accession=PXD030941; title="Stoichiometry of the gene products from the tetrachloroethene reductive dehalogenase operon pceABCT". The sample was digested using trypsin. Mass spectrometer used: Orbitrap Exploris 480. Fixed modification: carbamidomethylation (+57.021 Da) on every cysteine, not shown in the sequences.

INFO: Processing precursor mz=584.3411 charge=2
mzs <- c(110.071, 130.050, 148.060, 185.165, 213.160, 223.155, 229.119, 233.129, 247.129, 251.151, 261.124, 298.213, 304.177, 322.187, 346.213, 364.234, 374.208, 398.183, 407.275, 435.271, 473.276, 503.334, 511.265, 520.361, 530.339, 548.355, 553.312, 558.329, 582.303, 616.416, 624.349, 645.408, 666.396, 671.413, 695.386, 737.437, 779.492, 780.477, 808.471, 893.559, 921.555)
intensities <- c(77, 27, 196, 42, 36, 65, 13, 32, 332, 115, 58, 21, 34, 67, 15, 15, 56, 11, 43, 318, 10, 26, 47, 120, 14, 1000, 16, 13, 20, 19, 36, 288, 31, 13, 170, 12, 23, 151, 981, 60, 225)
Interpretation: HIALLPYIVE (very high, 99%)
PTMs: none; Chemical formula: C57H90N12O14; Error: -2.0 ppm; Backbone bonds with an ion: 8 of 9; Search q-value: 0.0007; Neutral mass: 1166.668 Da; Order taken from the database: H1-I2
Peak identities: y1+ at 148.060 | y2+ at 247.129 | b2+ at 251.151 | b3+ at 322.187 | b4+ at 435.271 | b5+ at 548.355 | b6+ at 645.408 | b7+ at 808.471 | b8+ at 921.555 | y1-H2O+ at 130.050 | y2-H2O+ at 229.119 | b3-H2O+ at 304.177 | b5-H2O+ at 530.339 | a2+ at 223.155 | a4+ at 407.275 | a5+ at 520.361 | a7+ at 780.477 | a8+ at 893.559 | IV-CO internal at 185.165 | IV internal at 213.160 | PY-CO internal at 233.129 | PY internal at 261.124 | IAL internal at 298.213 | LPY internal at 374.208 | PYIV internal at 473.276 | immonium H at 110.071